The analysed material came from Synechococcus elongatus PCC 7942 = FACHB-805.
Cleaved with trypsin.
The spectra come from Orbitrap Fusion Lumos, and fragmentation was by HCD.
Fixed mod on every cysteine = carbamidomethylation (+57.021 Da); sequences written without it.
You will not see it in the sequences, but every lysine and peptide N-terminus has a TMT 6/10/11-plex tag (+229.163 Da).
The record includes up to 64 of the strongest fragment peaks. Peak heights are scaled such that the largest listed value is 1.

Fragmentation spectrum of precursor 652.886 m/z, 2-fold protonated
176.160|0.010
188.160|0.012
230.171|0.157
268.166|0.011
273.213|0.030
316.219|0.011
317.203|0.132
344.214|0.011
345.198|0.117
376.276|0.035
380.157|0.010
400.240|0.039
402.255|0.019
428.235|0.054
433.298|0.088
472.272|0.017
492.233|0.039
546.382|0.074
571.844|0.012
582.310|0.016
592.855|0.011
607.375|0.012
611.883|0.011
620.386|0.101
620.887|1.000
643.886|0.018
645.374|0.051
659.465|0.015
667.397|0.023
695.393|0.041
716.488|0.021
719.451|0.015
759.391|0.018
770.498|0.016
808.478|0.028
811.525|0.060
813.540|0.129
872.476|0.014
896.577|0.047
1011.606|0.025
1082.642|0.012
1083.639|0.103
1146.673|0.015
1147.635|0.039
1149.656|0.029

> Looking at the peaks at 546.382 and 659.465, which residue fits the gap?
Between the peaks lies a gap of 113.083, matching leucine or isoleucine (L/I), for which the residue mass is 113.084.

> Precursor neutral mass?
That works out to 1303.757 Da: (m/z − 1.00728) × 2.

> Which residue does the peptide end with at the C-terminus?
K, that is, lysine.

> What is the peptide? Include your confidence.
DM[Oxidation]PGIIGK, confident

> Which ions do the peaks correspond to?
[(620.887, "precursor-CH4SO 2+"), (230.171, "cleaved tag"), (317.203, "a1"), (813.540, "y6"), (345.198, "b1"), (433.298, "y2"), (546.382, "y3"), (428.235, "b2-CH4SO"), (896.577, "y7-CH4SO"), (695.393, "b5-CH4SO"), (492.233, "b2"), (376.276, "y1"), (808.478, "b6-CH4SO"), (716.488, "y5"), (759.391, "b5"), (643.886, "precursor-H2O 2+"), (582.310, "b4-CH4SO"), (659.465, "y4"), (872.476, "b6"), (268.166, "int. PGI")]